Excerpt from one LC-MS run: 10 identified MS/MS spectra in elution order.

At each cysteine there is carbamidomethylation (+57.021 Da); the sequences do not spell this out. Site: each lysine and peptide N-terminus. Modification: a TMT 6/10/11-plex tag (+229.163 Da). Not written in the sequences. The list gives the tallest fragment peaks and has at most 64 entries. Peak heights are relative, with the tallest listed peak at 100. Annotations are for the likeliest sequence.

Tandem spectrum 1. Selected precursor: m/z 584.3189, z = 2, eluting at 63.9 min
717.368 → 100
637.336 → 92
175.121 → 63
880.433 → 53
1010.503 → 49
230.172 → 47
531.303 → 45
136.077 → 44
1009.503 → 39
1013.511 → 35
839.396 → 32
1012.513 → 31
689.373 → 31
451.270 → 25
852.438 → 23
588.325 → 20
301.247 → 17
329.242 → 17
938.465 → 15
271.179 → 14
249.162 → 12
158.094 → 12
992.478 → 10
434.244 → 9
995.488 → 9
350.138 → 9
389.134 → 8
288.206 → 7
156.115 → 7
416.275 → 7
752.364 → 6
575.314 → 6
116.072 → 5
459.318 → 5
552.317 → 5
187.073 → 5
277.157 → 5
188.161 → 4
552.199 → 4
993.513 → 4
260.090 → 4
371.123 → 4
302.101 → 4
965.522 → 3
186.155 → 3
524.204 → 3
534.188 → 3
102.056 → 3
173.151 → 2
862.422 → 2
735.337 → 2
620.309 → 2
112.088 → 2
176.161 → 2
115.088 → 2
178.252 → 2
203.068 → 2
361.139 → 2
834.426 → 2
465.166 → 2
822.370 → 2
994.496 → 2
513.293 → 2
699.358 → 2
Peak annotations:
| m/z | ion |
|---|---|
| 175.12 | y1 |
| 288.21 | y2 |
| 451.27 | y3 |
| 637.34 | y5 |
| 752.36 | y6 |
| 839.40 | y7 |
| 329.24 | b1 |
| 416.28 | b2 |
| 531.30 | b3 |
| 588.33 | b4 |
| 717.37 | b5 |
| 880.43 | b6 |
| 993.51 | b7 |
| 158.09 | y1-NH3 |
| 271.18 | y2-NH3 |
| 434.24 | y3-NH3 |
| 620.31 | y5-NH3 |
| 735.34 | y6-NH3 |
| 822.37 | y7-NH3 |
| 513.29 | b3-H2O |
| 699.36 | b5-H2O |
| 862.42 | b6-H2O |
| 301.25 | a1 |
| 689.37 | a5 |
| 852.44 | a6 |
| 965.52 | a7 |
| 575.31 | precursor-H2O^2+ |
| 187.07 | internal-GE |
| 203.07 | internal-SD |
| 249.16 | internal-YI-CO |
| 260.09 | internal-SDG |
| 277.16 | internal-YI |
| 302.10 | internal-DGE |
| 350.14 | internal-GEY |
| 389.13 | internal-SDGE |
| 465.17 | internal-DGEY |
| 102.06 | E immonium |
| 112.09 | R-NH3 immonium |
| 136.08 | Y immonium |
| 230.17 | cleaved tag |
First choice: VSDGEYIR
Probability correct: 99%
PTMs: only the fixed ones
Taxon: Desulfitobacterium hafniense

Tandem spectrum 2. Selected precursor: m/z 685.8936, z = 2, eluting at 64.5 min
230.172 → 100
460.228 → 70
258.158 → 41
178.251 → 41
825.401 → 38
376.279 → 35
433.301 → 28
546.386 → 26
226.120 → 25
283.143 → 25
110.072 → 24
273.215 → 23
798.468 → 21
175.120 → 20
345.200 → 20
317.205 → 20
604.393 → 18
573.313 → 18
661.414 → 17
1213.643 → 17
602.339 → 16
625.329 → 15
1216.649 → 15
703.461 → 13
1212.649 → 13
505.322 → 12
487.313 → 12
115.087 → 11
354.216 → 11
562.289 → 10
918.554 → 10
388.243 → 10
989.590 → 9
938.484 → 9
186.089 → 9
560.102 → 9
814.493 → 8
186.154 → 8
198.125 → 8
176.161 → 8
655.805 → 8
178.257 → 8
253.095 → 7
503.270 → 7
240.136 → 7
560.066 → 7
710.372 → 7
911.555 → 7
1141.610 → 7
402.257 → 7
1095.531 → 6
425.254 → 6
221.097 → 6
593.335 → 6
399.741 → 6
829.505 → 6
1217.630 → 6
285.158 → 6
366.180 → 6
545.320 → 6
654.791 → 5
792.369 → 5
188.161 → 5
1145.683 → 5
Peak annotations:
| m/z | ion |
|---|---|
| 376.28 | y1 |
| 433.30 | y2 |
| 546.39 | y3 |
| 661.41 | y4 |
| 798.47 | y5 |
| 399.74 | y5^2+ |
| 911.56 | y6 |
| 345.20 | b1 |
| 460.23 | b2 |
| 573.31 | b3 |
| 710.37 | b4 |
| 825.40 | b5 |
| 938.48 | b6 |
| 317.21 | a1 |
| 545.32 | a3 |
| 366.18 | internal-DIH |
| 110.07 | H immonium |
| 230.17 | cleaved tag |
First choice: DDIHDIGK
Probability correct: 99%
PTMs: only the fixed ones
Taxon: Desulfitobacterium hafniense

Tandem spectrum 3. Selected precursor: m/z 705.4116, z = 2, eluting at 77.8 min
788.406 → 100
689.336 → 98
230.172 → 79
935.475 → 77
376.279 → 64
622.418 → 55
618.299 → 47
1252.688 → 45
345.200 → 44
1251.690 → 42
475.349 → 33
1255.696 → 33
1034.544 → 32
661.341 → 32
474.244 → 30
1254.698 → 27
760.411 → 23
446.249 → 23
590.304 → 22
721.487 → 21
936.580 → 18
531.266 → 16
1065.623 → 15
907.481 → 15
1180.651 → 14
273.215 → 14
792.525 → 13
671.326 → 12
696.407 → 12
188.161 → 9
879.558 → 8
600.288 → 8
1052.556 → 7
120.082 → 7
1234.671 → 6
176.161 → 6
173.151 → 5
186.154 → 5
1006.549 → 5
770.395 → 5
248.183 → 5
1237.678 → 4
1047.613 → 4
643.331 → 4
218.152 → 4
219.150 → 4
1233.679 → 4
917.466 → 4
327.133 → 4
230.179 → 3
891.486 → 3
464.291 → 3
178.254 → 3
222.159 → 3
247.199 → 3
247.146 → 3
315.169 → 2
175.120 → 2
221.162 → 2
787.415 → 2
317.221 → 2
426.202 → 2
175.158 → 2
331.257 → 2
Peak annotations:
| m/z | ion |
|---|---|
| 376.28 | y1 |
| 475.35 | y2 |
| 622.42 | y3 |
| 721.49 | y4 |
| 792.53 | y5 |
| 879.56 | y6 |
| 936.58 | y7 |
| 1065.62 | y8 |
| 345.20 | b1 |
| 474.24 | b2 |
| 531.27 | b3 |
| 618.30 | b4 |
| 689.34 | b5 |
| 788.41 | b6 |
| 935.48 | b7 |
| 1034.54 | b8 |
| 1047.61 | y8-H2O |
| 600.29 | b4-H2O |
| 671.33 | b5-H2O |
| 770.40 | b6-H2O |
| 917.47 | b7-H2O |
| 446.25 | a2 |
| 590.30 | a4 |
| 661.34 | a5 |
| 760.41 | a6 |
| 907.48 | a7 |
| 1006.55 | a8 |
| 696.41 | precursor-H2O^2+ |
| 219.15 | internal-VF-CO |
| 247.15 | internal-VF |
| 315.17 | internal-GSAV |
| 120.08 | F immonium |
| 230.17 | cleaved tag |
First choice: DEGSAVFVK
Probability correct: 99%
PTMs: only the fixed ones
Taxon: Desulfitobacterium hafniense

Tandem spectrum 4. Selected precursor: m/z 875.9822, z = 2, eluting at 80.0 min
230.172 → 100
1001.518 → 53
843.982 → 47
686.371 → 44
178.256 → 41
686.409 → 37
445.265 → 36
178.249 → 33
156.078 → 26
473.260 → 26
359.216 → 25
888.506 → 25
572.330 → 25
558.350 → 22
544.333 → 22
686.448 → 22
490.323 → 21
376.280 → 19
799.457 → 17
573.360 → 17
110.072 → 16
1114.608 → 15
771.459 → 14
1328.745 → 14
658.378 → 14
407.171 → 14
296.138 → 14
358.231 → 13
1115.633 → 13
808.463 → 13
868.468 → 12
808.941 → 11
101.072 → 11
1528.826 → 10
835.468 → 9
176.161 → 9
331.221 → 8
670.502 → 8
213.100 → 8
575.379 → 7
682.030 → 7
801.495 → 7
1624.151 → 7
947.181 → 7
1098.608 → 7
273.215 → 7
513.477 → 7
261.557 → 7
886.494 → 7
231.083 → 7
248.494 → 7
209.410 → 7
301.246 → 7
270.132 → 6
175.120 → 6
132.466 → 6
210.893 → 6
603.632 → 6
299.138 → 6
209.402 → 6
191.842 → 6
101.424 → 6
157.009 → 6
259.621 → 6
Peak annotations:
| m/z | ion |
|---|---|
| 376.28 | y1 |
| 490.32 | y2 |
| 359.22 | b1 |
| 473.26 | b2 |
| 572.33 | b3 |
| 686.37 | b4 |
| 799.46 | b5 |
| 886.49 | b6 |
| 1001.52 | b7 |
| 1114.61 | b8 |
| 573.36 | y3-CH4SO |
| 686.45 | y4-CH4SO |
| 888.51 | y6-CH4SO |
| 1115.63 | y8-CH4SO |
| 1328.75 | y10-CH4SO |
| 331.22 | a1 |
| 445.27 | a2 |
| 544.33 | a3 |
| 658.38 | a4 |
| 771.46 | a5 |
| 843.98 | precursor-CH4SO^2+ |
| 230.17 | cleaved tag |
First choice: ENVNISDLM[+15.9949]NK
Probability correct: 99%
PTMs: oxidation on M9
Taxon: Desulfitobacterium hafniense

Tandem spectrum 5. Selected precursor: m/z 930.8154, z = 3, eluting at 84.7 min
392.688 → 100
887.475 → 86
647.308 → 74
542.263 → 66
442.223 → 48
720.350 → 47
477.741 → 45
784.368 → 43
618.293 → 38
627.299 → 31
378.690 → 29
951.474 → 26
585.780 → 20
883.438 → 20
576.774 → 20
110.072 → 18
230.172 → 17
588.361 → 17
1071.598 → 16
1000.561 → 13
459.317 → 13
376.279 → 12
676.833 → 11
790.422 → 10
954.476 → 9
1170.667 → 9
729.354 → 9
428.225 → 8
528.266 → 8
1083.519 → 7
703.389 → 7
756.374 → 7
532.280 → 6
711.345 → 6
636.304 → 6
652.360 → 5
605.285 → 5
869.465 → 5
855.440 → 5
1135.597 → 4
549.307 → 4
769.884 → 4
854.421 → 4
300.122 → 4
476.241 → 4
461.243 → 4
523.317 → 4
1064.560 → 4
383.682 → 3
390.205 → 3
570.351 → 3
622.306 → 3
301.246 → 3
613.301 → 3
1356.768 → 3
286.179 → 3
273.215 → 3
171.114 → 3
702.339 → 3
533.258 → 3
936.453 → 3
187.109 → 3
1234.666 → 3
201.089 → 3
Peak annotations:
| m/z | ion |
|---|---|
| 376.28 | y1 |
| 523.32 | y2 |
| 652.36 | y3 |
| 854.42 | y5 |
| 951.47 | y6 |
| 476.24 | y6^2+ |
| 1064.56 | y7 |
| 1135.60 | y8 |
| 1234.67 | y9 |
| 390.21 | b1 |
| 461.24 | b2 |
| 532.28 | b3 |
| 647.31 | b4 |
| 784.37 | b5 |
| 392.69 | b5^2+ |
| 883.44 | b6 |
| 442.22 | b6^2+ |
| 954.48 | b7 |
| 477.74 | b7^2+ |
| 1083.52 | b8 |
| 542.26 | b8^2+ |
| 585.78 | b9^2+ |
| 636.30 | b10^2+ |
| 729.35 | b12^2+ |
| 459.32 | y2-CH4SO |
| 588.36 | y3-CH4SO |
| 703.39 | y4-CH4SO |
| 790.42 | y5-CH4SO |
| 887.48 | y6-CH4SO |
| 1000.56 | y7-CH4SO |
| 1071.60 | y8-CH4SO |
| 1170.67 | y9-CH4SO |
| 1356.77 | y11-CH4SO |
| 383.68 | b5-H2O^2+ |
| 533.26 | b8-H2O^2+ |
| 576.77 | b9-H2O^2+ |
| 627.30 | b10-H2O^2+ |
| 676.83 | b11-H2O^2+ |
| 720.35 | b12-H2O^2+ |
| 769.88 | b13-H2O^2+ |
| 756.37 | a5 |
| 855.44 | a6 |
| 171.11 | internal-VA |
| 187.11 | internal-VS |
| 201.09 | internal-AE |
| 286.18 | internal-VSV |
| 300.12 | internal-PSD |
| 110.07 | H immonium |
| 230.17 | cleaved tag |
First choice: CAADHVAESTVSVVALPSDEM[+15.9949]K
Probability correct: 99%
PTMs: oxidation on M21
Taxon: Desulfitobacterium hafniense

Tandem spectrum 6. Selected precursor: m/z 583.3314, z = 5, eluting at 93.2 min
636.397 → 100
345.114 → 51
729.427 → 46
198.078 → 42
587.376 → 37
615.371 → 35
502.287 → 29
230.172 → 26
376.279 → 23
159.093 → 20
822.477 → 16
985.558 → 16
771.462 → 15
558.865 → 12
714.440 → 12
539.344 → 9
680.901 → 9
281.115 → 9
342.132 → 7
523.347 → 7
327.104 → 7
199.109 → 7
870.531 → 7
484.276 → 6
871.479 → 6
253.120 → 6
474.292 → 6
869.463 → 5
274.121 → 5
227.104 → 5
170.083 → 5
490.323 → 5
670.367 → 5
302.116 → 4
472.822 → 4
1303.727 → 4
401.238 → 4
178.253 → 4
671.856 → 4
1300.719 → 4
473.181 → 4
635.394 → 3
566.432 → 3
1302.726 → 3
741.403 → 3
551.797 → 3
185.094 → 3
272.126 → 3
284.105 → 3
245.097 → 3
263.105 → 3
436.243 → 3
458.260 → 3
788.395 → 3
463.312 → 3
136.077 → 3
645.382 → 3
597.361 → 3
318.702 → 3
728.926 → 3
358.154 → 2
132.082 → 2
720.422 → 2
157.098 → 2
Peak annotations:
| m/z | ion |
|---|---|
| 376.28 | y1 |
| 490.32 | y2 |
| 587.38 | y3 |
| 472.82 | y4^2+ |
| 523.35 | y5^2+ |
| 558.87 | y6^2+ |
| 680.90 | y8^2+ |
| 729.43 | y9^2+ |
| 401.24 | b2 |
| 502.29 | b3 |
| 615.37 | b4 |
| 714.44 | b5 |
| 771.46 | b6 |
| 870.53 | b7 |
| 985.56 | b8 |
| 720.42 | y9-H2O^2+ |
| 484.28 | b3-H2O |
| 597.36 | b4-H2O |
| 474.29 | a3 |
| 157.10 | internal-VG |
| 199.11 | internal-PE-CO |
| 227.10 | internal-PE |
| 272.13 | internal-GVD |
| 274.12 | internal-DW-CO |
| 302.12 | internal-DW |
| 342.13 | internal-PED |
| 358.15 | internal-WNG |
| 473.18 | internal-DWNG |
| 645.38 | internal-DATK |
| 871.48 | internal-PEDATK |
| 159.09 | W immonium |
| 230.17 | cleaved tag |
First choice: NGTIVGVDWNGIPEDATKPNK
Probability correct: 99%
PTMs: only the fixed ones
Taxon: Desulfitobacterium hafniense

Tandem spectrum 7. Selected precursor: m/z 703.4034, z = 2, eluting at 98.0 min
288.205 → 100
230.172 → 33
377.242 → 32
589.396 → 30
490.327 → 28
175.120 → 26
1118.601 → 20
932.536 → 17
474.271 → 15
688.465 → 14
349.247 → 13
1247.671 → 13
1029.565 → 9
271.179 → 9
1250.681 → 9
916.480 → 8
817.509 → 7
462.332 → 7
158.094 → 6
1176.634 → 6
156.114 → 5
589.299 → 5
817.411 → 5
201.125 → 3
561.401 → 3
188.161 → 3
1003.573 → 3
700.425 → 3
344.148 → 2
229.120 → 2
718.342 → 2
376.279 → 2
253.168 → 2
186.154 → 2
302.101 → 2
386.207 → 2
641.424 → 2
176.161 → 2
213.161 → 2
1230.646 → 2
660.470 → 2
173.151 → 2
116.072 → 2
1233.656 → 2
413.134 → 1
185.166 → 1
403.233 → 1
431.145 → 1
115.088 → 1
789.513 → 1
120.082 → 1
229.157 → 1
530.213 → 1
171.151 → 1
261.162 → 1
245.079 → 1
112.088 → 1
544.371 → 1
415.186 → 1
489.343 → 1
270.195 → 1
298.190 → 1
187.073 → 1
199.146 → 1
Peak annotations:
| m/z | ion |
|---|---|
| 175.12 | y1 |
| 288.21 | y2 |
| 403.23 | y3 |
| 474.27 | y4 |
| 589.30 | y5 |
| 718.34 | y6 |
| 817.41 | y7 |
| 916.48 | y8 |
| 1029.57 | y9 |
| 377.24 | b1 |
| 490.33 | b2 |
| 589.40 | b3 |
| 688.47 | b4 |
| 817.51 | b5 |
| 932.54 | b6 |
| 1003.57 | b7 |
| 1118.60 | b8 |
| 158.09 | y1-NH3 |
| 270.20 | y2-H2O |
| 271.18 | y2-NH3 |
| 386.21 | y3-NH3 |
| 349.25 | a1 |
| 462.33 | a2 |
| 561.40 | a3 |
| 660.47 | a4 |
| 789.51 | a5 |
| 171.15 | internal-VV-CO |
| 185.17 | internal-IV-CO |
| 187.07 | internal-DA |
| 199.15 | internal-VV |
| 201.13 | internal-VE-CO |
| 213.16 | internal-IV |
| 229.12 | internal-VE |
| 245.08 | internal-ED |
| 302.10 | internal-DAD |
| 344.15 | internal-VED |
| 415.19 | internal-VEDA |
| 431.15 | internal-EDAD |
| 112.09 | R-NH3 immonium |
| 120.08 | F immonium |
| 230.17 | cleaved tag |
First choice: FIVVEDADLR
Probability correct: 99%
PTMs: only the fixed ones
Taxon: Desulfitobacterium hafniense

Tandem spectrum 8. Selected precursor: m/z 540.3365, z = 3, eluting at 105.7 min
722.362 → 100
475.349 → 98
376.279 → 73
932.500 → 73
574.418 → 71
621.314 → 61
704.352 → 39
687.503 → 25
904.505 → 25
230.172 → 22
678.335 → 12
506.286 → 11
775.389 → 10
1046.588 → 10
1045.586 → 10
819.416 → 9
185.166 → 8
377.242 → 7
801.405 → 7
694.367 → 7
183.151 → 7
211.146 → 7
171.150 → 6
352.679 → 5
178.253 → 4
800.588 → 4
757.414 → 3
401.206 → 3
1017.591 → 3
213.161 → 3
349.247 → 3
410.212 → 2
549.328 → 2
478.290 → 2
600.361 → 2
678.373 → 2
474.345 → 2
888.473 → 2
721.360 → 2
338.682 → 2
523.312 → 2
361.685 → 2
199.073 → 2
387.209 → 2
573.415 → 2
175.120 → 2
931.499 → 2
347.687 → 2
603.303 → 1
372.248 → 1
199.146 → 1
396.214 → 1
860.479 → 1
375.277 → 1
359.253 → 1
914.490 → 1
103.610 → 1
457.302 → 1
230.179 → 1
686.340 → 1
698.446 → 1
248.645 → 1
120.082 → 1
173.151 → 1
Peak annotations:
| m/z | ion |
|---|---|
| 376.28 | y1 |
| 475.35 | y2 |
| 574.42 | y3 |
| 687.50 | y4 |
| 800.59 | y5 |
| 377.24 | b1 |
| 506.29 | b2 |
| 621.31 | b3 |
| 722.36 | b4 |
| 819.42 | b5 |
| 932.50 | b6 |
| 1045.59 | b7 |
| 359.25 | y1-NH3 |
| 603.30 | b3-H2O |
| 704.35 | b4-H2O |
| 801.41 | b5-H2O |
| 914.49 | b6-H2O |
| 349.25 | a1 |
| 478.29 | a2 |
| 694.37 | a4 |
| 904.51 | a6 |
| 1017.59 | a7 |
| 171.15 | internal-VV-CO |
| 183.15 | internal-PL-CO |
| 185.17 | internal-IV-CO |
| 199.15 | internal-VV |
| 211.15 | internal-PL |
| 213.16 | internal-IV |
| 120.08 | F immonium |
| 230.17 | cleaved tag |
| 1046.59 | b7 isotope |
First choice: FEDTPLIVVK
Probability correct: 99%
PTMs: only the fixed ones
Taxon: Desulfitobacterium hafniense

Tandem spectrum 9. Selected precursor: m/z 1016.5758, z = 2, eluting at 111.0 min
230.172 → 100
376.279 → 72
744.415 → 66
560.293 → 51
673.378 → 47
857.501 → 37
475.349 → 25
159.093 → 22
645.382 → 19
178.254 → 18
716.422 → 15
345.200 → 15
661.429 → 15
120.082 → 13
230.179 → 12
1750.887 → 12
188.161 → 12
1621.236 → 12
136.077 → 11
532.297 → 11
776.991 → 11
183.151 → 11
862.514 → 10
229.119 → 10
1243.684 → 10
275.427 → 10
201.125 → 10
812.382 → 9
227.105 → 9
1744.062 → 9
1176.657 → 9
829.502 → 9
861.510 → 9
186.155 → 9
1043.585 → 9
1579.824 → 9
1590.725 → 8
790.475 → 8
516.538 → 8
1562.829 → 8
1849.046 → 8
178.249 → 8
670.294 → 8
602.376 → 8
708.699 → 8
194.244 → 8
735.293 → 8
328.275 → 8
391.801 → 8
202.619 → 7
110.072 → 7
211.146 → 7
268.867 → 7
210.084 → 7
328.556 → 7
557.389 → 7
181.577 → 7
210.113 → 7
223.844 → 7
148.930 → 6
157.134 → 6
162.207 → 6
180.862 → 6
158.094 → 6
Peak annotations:
| m/z | ion |
|---|---|
| 376.28 | y1 |
| 475.35 | y2 |
| 661.43 | y3 |
| 790.48 | y4 |
| 861.51 | y5 |
| 345.20 | b1 |
| 560.29 | b3 |
| 673.38 | b4 |
| 744.42 | b5 |
| 857.50 | b6 |
| 1043.59 | b7 |
| 532.30 | a3 |
| 645.38 | a4 |
| 716.42 | a5 |
| 829.50 | a6 |
| 159.09 | W immonium |
| 230.17 | cleaved tag |
First choice: DSQLALWQAEWVK
Probability correct: 99%
PTMs: only the fixed ones
Taxon: Desulfitobacterium hafniense

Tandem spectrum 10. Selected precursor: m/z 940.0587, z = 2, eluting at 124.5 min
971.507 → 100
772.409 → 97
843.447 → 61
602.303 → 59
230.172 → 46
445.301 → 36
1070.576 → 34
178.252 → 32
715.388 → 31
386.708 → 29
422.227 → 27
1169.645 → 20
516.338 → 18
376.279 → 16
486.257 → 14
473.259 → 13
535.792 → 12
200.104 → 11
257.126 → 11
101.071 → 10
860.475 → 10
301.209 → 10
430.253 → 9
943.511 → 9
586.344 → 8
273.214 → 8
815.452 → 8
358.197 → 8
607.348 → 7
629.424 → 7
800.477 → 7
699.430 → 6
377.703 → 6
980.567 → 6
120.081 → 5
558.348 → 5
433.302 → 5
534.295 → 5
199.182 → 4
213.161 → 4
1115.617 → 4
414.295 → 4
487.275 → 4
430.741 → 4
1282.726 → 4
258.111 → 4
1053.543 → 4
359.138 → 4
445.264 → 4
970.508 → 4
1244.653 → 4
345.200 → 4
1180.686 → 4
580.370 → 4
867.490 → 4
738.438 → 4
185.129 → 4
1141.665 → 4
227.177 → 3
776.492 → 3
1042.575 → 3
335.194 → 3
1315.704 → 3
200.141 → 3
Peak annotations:
| m/z | ion |
|---|---|
| 376.28 | y1 |
| 433.30 | y2 |
| 580.37 | y3 |
| 738.44 | y5 |
| 867.49 | y6 |
| 980.57 | y7 |
| 1180.69 | y9 |
| 345.20 | b1 |
| 473.26 | b2 |
| 586.34 | b3 |
| 699.43 | b4 |
| 800.48 | b5 |
| 1141.67 | b8 |
| 1282.73 | b10-NH3 |
| 445.26 | a2 |
| 558.35 | a3 |
| 101.07 | Q immonium |
| 120.08 | F immonium |
| 230.17 | cleaved tag |
First choice: DQILTVLEASFGK
Probability correct: 90%
PTMs: only the fixed ones
Taxon: Desulfitobacterium hafniense
Further peaks fit a co-eluting peptide: AEGDLGAQVVILAEGANNFLACK, 3+, precursor 940.18. Ions: b2 430.25, b3 487.28, b4 602.30, y3 607.35, b5 715.39, b6 772.41, b7 843.45, b8 971.51, b9 1070.58, b10 1169.65

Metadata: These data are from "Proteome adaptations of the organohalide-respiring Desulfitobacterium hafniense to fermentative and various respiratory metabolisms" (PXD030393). Sample source (organism): Desulfitobacterium hafniense DCB-2. Desulfitobacterium hafniense strain DCB-2 was grown in six conditions (pyruvate fermentation and five respiratory combinations of electron donors: pyruvate, lactate, H2; and acceptors: fumarate, the organohalide 3-chloro-4-hydroxyphenylacetate) to identify proteins linked to each energy metabolism. Triplicate cultures (18 samples) were split over two TMT10plex sets with a pooled bridge channel, each set fractionated into 12 OFF-Gel fractions. Sample details: strain: DCB-2; material: cells; extract: OFF-Gel peptide fraction; fraction: 01. Protease used: trypsin. Mass spectrometer: Orbitrap Fusion Lumos. Fragmentation method: HCD.